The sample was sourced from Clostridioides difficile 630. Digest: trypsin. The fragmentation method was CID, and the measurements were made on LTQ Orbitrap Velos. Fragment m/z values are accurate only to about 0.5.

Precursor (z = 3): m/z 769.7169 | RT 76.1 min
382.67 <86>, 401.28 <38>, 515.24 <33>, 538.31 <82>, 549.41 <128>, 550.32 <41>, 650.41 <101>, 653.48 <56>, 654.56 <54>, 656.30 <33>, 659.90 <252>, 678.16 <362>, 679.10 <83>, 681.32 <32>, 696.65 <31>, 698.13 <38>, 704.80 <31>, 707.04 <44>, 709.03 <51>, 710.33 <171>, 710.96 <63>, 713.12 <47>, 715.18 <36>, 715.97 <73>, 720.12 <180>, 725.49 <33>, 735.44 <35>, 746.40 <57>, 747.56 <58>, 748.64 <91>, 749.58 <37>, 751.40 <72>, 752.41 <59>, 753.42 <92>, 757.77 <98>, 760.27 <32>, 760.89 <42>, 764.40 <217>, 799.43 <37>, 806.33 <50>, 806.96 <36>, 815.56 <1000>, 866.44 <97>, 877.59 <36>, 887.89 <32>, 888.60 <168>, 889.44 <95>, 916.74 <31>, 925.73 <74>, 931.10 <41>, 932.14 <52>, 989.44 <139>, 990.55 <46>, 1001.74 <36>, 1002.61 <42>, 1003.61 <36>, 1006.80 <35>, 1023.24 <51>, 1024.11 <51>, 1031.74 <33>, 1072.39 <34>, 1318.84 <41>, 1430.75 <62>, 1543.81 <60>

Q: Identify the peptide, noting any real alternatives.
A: {"YFFGYPITPQSELPEYLSR": "99%"}

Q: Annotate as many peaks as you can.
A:
y6^2	382.67
b4	515.24
y4	538.31
y11^2	659.90
b5	678.16
b5 iso1	679.10
y12^2	710.33
b12^2	715.97
y6-H2O	746.40
y6	764.40
y14^2	815.56
y7	877.59
y16^2	925.73
b8	989.44
b8 iso1	990.55
b12	1430.75
b13	1543.81

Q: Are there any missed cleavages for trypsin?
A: No missed cleavages.

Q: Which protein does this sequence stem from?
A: Ferredoxin/flavodoxin oxidoreductase,alpha subunit (CD630_01160, Q18CK8), residues 23 to 41.

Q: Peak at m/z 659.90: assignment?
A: The peak at m/z 659.90 belongs to y11^2, i.e. the last 11 residues (PQSELPEYLSR), charge 2+.

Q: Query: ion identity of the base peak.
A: The ion y14^2 gives the peak at m/z 815.56; it corresponds to the last 14 residues (PITPQSELPEYLSR), charge 2+.